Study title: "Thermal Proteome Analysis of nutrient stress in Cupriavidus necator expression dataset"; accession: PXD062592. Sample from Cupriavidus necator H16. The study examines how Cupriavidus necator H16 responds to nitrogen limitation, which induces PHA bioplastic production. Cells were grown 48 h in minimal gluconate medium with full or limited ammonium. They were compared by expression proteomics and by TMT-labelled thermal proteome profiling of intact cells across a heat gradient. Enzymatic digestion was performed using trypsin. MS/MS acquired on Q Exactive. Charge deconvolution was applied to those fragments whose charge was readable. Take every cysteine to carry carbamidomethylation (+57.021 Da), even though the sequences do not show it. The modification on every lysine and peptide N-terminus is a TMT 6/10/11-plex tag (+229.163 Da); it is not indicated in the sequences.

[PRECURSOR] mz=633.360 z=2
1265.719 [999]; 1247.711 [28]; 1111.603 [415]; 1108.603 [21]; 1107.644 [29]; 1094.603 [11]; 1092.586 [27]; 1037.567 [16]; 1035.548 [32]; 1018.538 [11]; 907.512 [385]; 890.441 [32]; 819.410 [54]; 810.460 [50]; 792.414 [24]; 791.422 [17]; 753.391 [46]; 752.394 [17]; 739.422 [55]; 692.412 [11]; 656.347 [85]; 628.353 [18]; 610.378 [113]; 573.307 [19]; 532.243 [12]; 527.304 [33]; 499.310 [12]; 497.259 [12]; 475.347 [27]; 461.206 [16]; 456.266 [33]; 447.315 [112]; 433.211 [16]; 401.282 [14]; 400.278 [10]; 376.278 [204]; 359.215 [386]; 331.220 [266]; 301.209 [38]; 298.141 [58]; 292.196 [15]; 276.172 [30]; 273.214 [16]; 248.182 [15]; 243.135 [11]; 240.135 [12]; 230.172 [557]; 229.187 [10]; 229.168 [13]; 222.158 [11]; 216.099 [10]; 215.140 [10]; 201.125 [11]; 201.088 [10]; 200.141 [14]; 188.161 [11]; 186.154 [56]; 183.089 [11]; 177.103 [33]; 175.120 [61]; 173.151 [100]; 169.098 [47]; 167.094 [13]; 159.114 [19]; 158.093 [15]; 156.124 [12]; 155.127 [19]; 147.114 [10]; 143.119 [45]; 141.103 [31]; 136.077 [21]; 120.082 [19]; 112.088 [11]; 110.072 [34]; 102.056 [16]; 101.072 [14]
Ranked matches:
#1 EPAEYAK, very strong, 99%
Modified residues: only the fixed ones
Molecular formula: C52[13C]8H94N10[15N]2O17
Calculated monoisotopic mass: 1264.7069 Da
Share of listed intensity explained: 69%
Backbone bonds with an ion: 6 of 6
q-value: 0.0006
Neutral mass: 1264.705 Da
Matched peaks: 102.056: imm E, 136.077: imm Y, 230.172: tag ion, 298.141: internal-PAE, 331.220: a1, 359.215: b1, 376.278: y1, 447.315: y2, 456.266: b2, 461.206: internal-PAEY, 499.310: a3, 527.304: b3, 532.243: internal-PAEYA, 610.378: y3, 628.353: a4, 656.347: b4, 739.422: y4, 791.422: a5, 810.460: y5, 819.410: b5, 890.441: b6, 907.512: y6, 1265.719: parent